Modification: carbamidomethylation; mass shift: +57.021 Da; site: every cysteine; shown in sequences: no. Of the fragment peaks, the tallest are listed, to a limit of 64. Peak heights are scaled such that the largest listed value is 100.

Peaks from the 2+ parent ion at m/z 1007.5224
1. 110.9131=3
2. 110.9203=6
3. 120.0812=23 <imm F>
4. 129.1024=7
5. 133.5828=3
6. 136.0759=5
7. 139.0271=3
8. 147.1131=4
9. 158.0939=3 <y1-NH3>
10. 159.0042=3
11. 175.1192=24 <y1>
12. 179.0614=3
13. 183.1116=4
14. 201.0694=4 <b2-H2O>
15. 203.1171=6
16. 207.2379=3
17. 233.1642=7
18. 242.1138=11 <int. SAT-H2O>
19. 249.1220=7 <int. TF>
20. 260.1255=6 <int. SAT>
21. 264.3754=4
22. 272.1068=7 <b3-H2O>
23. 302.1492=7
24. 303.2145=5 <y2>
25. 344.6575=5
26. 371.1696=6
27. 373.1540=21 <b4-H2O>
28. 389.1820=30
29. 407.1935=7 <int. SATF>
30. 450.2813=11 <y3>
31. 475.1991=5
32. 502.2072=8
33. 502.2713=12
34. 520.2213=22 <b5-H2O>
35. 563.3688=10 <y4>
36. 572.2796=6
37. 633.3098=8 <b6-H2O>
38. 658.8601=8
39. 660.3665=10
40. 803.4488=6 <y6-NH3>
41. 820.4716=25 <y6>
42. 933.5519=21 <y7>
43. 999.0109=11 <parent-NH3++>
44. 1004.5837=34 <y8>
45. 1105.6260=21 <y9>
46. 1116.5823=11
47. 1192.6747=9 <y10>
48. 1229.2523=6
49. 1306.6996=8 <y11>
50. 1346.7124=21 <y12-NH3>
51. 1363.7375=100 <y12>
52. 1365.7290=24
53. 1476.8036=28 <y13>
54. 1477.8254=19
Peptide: MSATFIGNSTAIQELFKR - 75%; or MASTFIGNSTAIQELFKR - 15%
The fragments do not clearly separate these candidates.
Observed mass: 2013.030 Da

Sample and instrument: Source species: Homo sapiens. Enzyme: trypsin. The method of fragmentation was HCD.